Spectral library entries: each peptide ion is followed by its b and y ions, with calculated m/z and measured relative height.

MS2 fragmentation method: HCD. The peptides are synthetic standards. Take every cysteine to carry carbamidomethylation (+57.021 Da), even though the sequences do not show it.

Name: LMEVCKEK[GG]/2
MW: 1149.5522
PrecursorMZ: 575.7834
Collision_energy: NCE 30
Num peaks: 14
245.132 43 b2
261.156 11 y1
374.174 31 b3
389.200 3 y5^2
390.198 7 y2
453.721 5 y6^2
473.243 4 b4
518.293 19 y3
519.241 18 y7^2
678.324 65 y4
777.392 51 y5
890.411 5 b7
906.435 100 y6
1037.475 21 y7

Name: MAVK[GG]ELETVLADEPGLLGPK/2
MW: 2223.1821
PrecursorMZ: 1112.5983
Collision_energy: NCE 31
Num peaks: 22
203.085 18 b2
244.166 8 y2
301.187 22 y3
302.153 7 b3
414.271 22 y4
544.291 14 b4
673.334 18 b5
681.429 78 y7
786.418 19 b6
810.472 37 y8
915.460 16 b7
925.499 30 y9
962.025 6 y17^2
996.536 63 y10
1016.508 7 b8
1109.620 100 y11
1115.577 13 b9
1208.688 39 y12
1309.736 52 y13
1438.779 48 y14
1551.863 29 y15
1680.905 17 y16

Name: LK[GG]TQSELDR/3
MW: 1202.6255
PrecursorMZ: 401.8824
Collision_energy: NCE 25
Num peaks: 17
175.119 34 y1
202.119 6 y3^2
290.146 37 y2
336.687 5 b5^2
356.229 12 b2
374.185 14 y6^2
403.230 100 y3
457.277 7 b3
515.264 10 b8^2
532.273 46 y4
545.778 20 y8^2
585.336 8 b4
619.305 78 y5
672.367 9 b5
747.363 10 y6
801.410 7 b6
848.411 13 y7

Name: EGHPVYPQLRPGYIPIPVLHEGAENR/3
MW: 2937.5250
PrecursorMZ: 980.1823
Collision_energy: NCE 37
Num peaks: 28
175.119 15 y1
289.162 23 y2
324.130 100 b3
406.686 7 y7^2
418.204 2 y3
421.183 9 b4
463.228 4 y8^2
489.242 3 y4
512.762 1 y9^2
520.251 11 b5
546.263 37 y5
561.289 9 y10^2
675.306 14 y6
683.315 7 b6
812.365 17 y7
925.449 9 y8
959.518 2 y17^2
1024.517 4 y9
1121.570 41 y10
1128.616 29 y20^2
1210.148 12 y21^2
1234.654 3 y11
1259.682 8 y22^2
1261.171 5 b23^2
1308.208 58 y23^2
1331.686 19 b12
1761.928 10 y16
1817.970 2 b16

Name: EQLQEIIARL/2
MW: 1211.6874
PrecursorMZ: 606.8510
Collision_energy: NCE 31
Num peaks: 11
132.102 8 y1
258.108 48 b2
288.203 17 y2
359.240 34 y3
371.193 20 b3
472.324 51 y4
585.408 52 y5
628.294 6 b5
714.451 92 y6
842.509 100 y7
955.594 77 y8

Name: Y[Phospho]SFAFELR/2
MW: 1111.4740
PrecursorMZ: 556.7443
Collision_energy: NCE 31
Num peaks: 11
175.119 15 y1
288.203 34 y2
331.069 19 b2
391.713 3 y6^2
417.246 35 y3
478.137 9 b3
549.174 4 b4
564.314 87 y4
635.351 100 y5
782.420 67 y6
869.452 23 y7

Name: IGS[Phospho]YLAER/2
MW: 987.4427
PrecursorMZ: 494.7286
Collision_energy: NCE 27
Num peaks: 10
171.113 33 b2
175.119 18 y1
244.645 3 y4^2
304.162 17 y2
338.111 15 b3
375.199 100 y3
488.283 82 y4
651.346 42 y5
818.344 28 y6
875.366 65 y7

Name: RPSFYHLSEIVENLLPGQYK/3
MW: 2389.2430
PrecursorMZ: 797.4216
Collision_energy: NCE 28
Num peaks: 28
147.113 4 y1
310.176 7 y2
394.696 24 b6^2
451.238 16 b7^2
494.754 17 b8^2
495.256 10 y4
559.275 86 b9^2
592.309 100 y5
615.817 63 b10^2
651.325 11 b5
665.351 35 b11^2
705.393 33 y6
729.872 36 b12^2
786.894 55 b13^2
788.384 18 b6
818.477 12 y7
843.436 55 b14^2
899.978 24 b15^2
901.468 7 b7
932.520 20 y8
1041.044 1 b18^2
1061.563 30 y9
1117.542 7 b9
1160.631 22 y10
1230.627 5 b10
1273.715 6 y11
1329.695 1 b11
1489.790 4 y13

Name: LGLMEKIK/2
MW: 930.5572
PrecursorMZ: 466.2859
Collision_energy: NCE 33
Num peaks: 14
147.113 43 y1
171.113 28 b2
260.197 13 y2
284.197 12 b3
324.691 5 y5^2
381.233 11 y6^2
388.292 20 y3
409.744 18 y7^2
517.334 33 y4
648.375 79 y5
672.375 26 b6
761.459 25 y6
785.459 6 b7
818.480 100 y7